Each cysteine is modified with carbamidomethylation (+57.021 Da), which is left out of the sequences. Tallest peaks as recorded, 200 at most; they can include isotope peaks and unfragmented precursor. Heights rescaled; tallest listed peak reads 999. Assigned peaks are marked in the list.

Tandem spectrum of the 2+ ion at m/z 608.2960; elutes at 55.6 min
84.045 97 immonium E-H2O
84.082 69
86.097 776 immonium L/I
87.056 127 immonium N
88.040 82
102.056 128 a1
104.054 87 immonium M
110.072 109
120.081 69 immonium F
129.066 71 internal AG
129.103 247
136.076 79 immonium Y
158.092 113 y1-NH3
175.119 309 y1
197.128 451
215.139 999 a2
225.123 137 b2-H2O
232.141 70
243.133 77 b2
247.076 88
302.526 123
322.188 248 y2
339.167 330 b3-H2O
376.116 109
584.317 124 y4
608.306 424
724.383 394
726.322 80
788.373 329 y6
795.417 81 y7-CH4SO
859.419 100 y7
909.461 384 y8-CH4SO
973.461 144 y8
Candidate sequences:
- EINAGM(ox)YVFR, 0.99
Elemental formula: C54H82N14O16S | Error: +1.7 ppm | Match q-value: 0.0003 | Protein: Bifunctional protein GlmU (glmU, A0AAD3ZY69) | Measured neutral mass: 1214.577 Da | Residues whose order the peaks leave open: E1-I2, G5-M6, Y7-V8

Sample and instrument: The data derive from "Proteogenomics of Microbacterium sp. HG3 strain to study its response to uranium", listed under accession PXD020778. organism=Microbacterium sp. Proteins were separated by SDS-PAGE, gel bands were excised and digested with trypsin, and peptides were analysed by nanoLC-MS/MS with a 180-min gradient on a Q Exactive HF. The sample was digested using trypsin. Recorded on Q Exactive HF.